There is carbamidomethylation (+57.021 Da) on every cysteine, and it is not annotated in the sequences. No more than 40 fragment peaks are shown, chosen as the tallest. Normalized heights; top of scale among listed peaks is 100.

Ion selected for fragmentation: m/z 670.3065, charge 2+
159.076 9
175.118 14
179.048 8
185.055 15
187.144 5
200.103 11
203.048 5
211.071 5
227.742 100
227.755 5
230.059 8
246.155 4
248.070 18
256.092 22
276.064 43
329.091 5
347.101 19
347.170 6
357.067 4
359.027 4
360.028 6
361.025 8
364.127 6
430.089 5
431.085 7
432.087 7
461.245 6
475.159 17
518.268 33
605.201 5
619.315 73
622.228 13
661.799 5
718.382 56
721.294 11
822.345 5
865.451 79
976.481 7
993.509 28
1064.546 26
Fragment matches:
- int. TG, 159.076
- y1, 175.118
- int. AQ, 200.103
- y2, 246.155
- a2, 248.070
- b2, 276.064
- b3-H2O, 329.091
- b3, 347.101
- int. AQF, 347.170
- y4, 461.245
- b4, 475.159
- y5, 518.268
- b5-NH3, 605.201
- y6, 619.315
- b5, 622.228
- y7, 718.382
- b6, 721.294
- b7, 822.345
- y8, 865.451
- y9-NH3, 976.481
- y9, 993.509
- y10, 1064.546
Interpretation: N(+0.98)CAQFVTGSQAR
ID confidence: 0.99
Alternatives: none close
Mods: deamidation on N1; Calculated mass: 1338.5986 Da; Error: -0.2 ppm; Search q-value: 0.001; Observed mass: 1338.598 Da

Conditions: Enzymatic digestion was performed using trypsin. Note that fragmentation was by HCD.